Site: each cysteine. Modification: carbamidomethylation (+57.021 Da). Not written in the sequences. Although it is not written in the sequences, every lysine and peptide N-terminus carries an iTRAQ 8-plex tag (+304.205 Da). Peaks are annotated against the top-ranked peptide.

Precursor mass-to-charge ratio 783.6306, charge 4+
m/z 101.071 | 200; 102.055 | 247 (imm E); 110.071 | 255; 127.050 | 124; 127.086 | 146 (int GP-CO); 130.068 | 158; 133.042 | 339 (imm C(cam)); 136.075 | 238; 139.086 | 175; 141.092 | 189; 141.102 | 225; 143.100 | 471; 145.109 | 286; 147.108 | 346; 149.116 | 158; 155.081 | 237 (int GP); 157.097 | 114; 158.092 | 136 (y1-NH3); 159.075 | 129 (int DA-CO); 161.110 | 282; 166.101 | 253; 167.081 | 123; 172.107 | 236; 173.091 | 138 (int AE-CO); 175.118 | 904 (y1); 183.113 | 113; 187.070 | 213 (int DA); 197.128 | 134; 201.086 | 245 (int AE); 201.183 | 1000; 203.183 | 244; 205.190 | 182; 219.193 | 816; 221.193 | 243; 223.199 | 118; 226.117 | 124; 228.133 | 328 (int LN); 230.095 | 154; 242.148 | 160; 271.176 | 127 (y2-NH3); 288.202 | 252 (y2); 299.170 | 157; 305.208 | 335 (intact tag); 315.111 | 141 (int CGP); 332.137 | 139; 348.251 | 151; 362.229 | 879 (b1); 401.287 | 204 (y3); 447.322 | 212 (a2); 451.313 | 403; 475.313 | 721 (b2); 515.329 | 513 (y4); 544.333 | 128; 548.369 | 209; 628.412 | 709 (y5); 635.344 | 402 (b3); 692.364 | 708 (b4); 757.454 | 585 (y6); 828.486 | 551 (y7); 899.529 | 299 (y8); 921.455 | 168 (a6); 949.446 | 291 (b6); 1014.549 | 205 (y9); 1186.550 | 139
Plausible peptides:
  GICGPCPS[Phospho]KGGDGDADAAELNLLR | 0.99
Modifications: phosphorylation on S8
Formula: C113[13C]14H212N37[15N]2O46PS2
Precursor mass error: -3.4 ppm
Neutral mass: 3130.493 Da
Order taken from the database: P5-C6, P7-A15

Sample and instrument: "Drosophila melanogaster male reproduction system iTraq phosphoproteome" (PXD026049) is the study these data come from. Species: Drosophila melanogaster. The sample: material: male reproductive system (testis, accessory gland, ejaculatory duct, ejaculatory bulb); extract: TiO2 phosphopeptide enrichment; mixed conditions: Wolbachia wMel-infected and uninfected males, 3 replicates each. The digestion used trypsin. Peptides were fragmented with HCD and the spectra were recorded on Q Exactive HF.